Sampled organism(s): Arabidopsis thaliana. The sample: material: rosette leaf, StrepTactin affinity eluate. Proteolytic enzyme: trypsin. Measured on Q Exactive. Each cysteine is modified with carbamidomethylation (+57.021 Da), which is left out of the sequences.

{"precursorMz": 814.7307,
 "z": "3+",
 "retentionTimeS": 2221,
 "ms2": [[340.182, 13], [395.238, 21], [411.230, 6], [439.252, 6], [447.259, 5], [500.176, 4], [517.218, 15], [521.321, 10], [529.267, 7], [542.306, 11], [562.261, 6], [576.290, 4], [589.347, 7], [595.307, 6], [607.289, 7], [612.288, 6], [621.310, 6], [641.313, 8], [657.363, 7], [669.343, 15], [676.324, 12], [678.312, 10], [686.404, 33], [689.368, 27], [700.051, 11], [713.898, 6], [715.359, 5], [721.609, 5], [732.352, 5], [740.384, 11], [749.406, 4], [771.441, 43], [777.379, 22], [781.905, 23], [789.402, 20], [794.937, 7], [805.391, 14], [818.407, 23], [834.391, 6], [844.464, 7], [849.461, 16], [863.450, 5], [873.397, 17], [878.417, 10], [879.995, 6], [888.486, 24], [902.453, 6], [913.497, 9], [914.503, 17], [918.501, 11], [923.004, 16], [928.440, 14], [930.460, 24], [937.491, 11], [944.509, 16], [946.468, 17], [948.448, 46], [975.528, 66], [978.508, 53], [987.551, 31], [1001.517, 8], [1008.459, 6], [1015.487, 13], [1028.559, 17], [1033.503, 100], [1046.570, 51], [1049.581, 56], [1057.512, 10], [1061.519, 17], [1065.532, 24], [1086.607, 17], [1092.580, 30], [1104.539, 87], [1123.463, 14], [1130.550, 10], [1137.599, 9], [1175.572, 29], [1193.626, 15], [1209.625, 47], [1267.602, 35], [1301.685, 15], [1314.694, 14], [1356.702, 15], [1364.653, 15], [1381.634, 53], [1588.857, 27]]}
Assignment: FTKDDAVGGGINYASQEFFFTK - 0.99
Mods: none; Molecular formula: C113H160N26O35; Calculated monoisotopic mass: 2441.1539 Da; Error: +6.7 ppm; Intensity explained: 31%; Backbone bonds with an ion: 12 of 21; Stretches of unproven order: F1-A6, F19-K22
Ions assigned: 542.306 [y_4], 678.312 [b_6], 689.368 [y_5], 777.379 [b_7], 818.407 [y_6], 834.391 [b_8], 946.468 [y_7], 948.448 [b_10], 1015.487 [y_8-H2O], 1033.503 [y_8], 1061.519 [b_11], 1104.539 [y_9], 1175.572 [b_12], 1267.602 [y_10], 1381.634 [y_11]
Likely also present: DSPLEVVVLNDSGGVK/2 at m/z 814.43, with 447.259 [y_5], 641.313 [b_6], 676.324 [y_7], 740.384 [b_7], 888.486 [y_9], 987.551 [y_10]